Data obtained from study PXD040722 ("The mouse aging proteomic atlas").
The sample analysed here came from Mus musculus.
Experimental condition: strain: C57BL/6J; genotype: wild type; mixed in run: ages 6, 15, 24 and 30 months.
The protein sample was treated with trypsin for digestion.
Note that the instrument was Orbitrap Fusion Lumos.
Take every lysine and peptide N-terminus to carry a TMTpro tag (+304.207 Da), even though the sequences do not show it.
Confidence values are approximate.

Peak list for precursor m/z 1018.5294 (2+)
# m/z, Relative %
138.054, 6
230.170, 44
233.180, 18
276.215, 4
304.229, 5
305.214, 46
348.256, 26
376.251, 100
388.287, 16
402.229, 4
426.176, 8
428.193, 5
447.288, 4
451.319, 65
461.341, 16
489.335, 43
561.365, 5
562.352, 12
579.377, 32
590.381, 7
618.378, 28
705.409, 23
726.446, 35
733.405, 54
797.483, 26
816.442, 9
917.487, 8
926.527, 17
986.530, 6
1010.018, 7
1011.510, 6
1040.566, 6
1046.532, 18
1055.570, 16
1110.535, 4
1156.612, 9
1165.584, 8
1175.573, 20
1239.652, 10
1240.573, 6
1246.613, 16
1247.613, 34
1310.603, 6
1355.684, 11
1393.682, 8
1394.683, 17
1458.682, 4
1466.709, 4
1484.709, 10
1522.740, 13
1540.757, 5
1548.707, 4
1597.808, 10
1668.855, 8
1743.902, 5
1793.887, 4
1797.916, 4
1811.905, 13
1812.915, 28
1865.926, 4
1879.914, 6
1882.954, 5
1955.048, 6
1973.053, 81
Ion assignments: cleaved tag at 305.214, a1 at 348.256, b1 at 376.251, y1 at 451.319, a2 at 461.341, b2 at 489.335, y2-18 at 561.365, y2-17 at 562.352, y2 at 579.377, a3 at 590.381, b3 at 618.378, a4 at 705.409, y3 at 726.446, b4 at 733.405, y4 at 797.483, b5-64 at 816.442, b6-64 at 917.487, y5 at 926.527, prec-64(2+) at 986.530, prec-17(2+) at 1010.018, b7-64 at 1046.532, y6 at 1055.570, b7 at 1110.535, y7 at 1156.612, b8-64 at 1175.573, y8-64 at 1239.652, b9-64 at 1246.613, b9 at 1310.603, b10-64 at 1393.682
Sequence: AIEDM[Oxidation]TEEAFQK
Match confidence: 99%
PTMs: oxidation on M5; Chemical formula: C76[13C]14H144N16[15N]4O30S; Calculated monoisotopic mass: 2035.0429 Da; Precursor error: +0.7 ppm; Matched intensity: 62%; Bond coverage: 11 of 11; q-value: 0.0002; From protein: Insulin-degrading enzyme (Ide, Q9JHR7); Location: 873-884; Organism: Mus musculus; Residues whose order the peaks leave open: none